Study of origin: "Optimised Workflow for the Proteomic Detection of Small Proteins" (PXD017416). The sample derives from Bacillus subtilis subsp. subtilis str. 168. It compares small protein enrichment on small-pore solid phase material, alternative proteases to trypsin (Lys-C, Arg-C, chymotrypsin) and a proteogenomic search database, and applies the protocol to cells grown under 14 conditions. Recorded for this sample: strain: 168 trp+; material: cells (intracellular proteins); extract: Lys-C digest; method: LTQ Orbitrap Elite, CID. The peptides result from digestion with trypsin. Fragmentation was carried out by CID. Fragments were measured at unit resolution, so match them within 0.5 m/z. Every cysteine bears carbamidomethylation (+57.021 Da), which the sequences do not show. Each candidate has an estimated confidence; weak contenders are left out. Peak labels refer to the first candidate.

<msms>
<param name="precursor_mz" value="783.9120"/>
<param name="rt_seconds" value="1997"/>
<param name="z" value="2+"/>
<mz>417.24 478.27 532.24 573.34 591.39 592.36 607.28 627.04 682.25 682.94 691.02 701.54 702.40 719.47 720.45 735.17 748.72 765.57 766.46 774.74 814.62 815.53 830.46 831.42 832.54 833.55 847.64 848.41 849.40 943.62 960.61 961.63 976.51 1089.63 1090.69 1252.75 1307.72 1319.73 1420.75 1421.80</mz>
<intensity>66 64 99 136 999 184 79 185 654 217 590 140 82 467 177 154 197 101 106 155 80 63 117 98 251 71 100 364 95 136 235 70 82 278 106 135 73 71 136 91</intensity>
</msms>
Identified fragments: {"417.24": "y7++", "478.27": "b4+", "573.34": "y5-H2O+", "591.39": "y5+", "592.36": "y5+ M+1", "607.28": "b5+", "627.04": "y10++", "691.02": "y11++", "701.54": "y6-H2O+", "719.47": "y6+", "720.45": "y6+ M+1", "748.72": "y12++", "774.74": "prec-H2O++", "814.62": "y7-H2O+", "830.46": "b7-H2O+", "832.54": "y7+", "833.55": "y7+ M+1", "848.41": "b7+", "849.40": "b7+ M+1", "943.62": "y8-NH3+", "960.61": "y8+", "961.63": "y8+ M+1", "976.51": "b8+", "1089.63": "y9+", "1090.69": "y9+ M+1", "1252.75": "y10+", "1307.72": "b11+", "1420.75": "b12+", "1421.80": "b12+ M+1"}
Candidate sequences:
1. ADQYEQLKPSFIK [99%]
PTMs: none
Molecular formula: C72H111N17O22
Calculated mass: 1565.8090 Da
Share of listed intensity explained: 77%
Bond coverage: 10 of 12
Source protein: Protein YukE (yukE, C0SP85)
Protein positions: 53-65
Organism: Bacillus subtilis
Measured neutral mass: 1565.809 Da
Residues whose order the peaks leave open: P9-F11